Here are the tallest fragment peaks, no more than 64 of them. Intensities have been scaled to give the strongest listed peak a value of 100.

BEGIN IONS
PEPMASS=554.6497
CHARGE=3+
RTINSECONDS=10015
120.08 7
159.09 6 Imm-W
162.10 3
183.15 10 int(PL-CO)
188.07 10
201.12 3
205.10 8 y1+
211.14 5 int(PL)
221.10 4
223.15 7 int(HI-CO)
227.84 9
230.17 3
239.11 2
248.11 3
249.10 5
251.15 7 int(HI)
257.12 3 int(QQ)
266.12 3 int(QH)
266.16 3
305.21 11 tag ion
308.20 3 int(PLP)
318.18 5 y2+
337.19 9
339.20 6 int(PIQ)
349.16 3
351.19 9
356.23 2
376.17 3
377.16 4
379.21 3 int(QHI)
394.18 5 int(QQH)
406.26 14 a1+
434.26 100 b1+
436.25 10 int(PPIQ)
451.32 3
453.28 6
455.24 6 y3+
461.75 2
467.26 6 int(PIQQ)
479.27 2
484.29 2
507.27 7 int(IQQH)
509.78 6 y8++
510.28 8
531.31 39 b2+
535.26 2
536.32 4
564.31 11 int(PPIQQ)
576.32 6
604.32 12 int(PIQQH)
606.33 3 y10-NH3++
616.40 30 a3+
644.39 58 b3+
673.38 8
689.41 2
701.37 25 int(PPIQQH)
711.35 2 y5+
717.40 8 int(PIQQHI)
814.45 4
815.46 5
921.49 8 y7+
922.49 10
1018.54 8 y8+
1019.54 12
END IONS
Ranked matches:
1) [TMTpro]-EPLPPIQQHIW 99%
PTMs: a TMTpro tag on the N-terminus
Chemical formula: C73[13C]7H121N17[15N]2O19
Monoisotopic mass: 1660.9262 Da
Error: +0.7 ppm
Intensity explained: 73%
Bond coverage: 8 of 10
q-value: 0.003
Observed mass: 1660.927 Da
Cleavage: one end was not made by the enzyme
Residues whose order the peaks leave open: P5-I6

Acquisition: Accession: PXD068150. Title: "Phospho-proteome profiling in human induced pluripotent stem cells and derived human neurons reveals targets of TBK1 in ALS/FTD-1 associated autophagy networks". Organism: Homo sapiens. Sample details: method: TMTpro 18-plex, Orbitrap HCD MS2. Protein cleavage by trypsin. Fragmentation by HCD.